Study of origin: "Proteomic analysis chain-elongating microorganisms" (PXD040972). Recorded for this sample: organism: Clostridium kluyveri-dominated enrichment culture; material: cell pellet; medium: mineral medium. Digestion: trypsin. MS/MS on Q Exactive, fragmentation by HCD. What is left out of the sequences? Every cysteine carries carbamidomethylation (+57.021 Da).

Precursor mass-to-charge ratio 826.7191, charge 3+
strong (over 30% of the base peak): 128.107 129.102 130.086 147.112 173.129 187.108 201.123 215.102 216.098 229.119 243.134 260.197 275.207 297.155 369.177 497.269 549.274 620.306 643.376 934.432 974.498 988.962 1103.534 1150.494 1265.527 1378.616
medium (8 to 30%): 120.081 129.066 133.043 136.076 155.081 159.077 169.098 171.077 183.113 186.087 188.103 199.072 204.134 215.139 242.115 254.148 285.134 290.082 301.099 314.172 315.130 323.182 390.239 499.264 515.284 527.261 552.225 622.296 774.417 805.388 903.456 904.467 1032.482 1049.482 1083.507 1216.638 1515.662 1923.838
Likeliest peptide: VTNTSALEFHIDTDEANACEIK
Certainty: 0.99
Modified residues: only the fixed ones
Calculated monoisotopic mass: 2477.1380 Da
Precursor mass error: -1.0 ppm
Backbone bonds with an ion: 11 of 21
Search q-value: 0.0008
Residues whose order the peaks leave open: V1-T2, N3-F9, T13-D14, A16-N17, C19-E20
Marked peaks: 120.081 is F immonium, 129.102 is y1-H2O, 130.086 is y1-NH3, 133.043 is C(cam) immonium, 147.112 is y1, 173.129 is a2, 183.113 is b2-H2O, 201.123 is b2, 260.197 is y2, 297.155 is b3-H2O, 314.172 is ALE internal, 315.130 is EAN internal, 527.261 is LEFH internal, 549.274 is y4, 620.306 is y5, 805.388 is y7, 934.432 is y8, 1083.507 is b10-NH3, 1150.494 is y10, 1265.527 is y11, 1378.616 is y12, 1515.662 is y13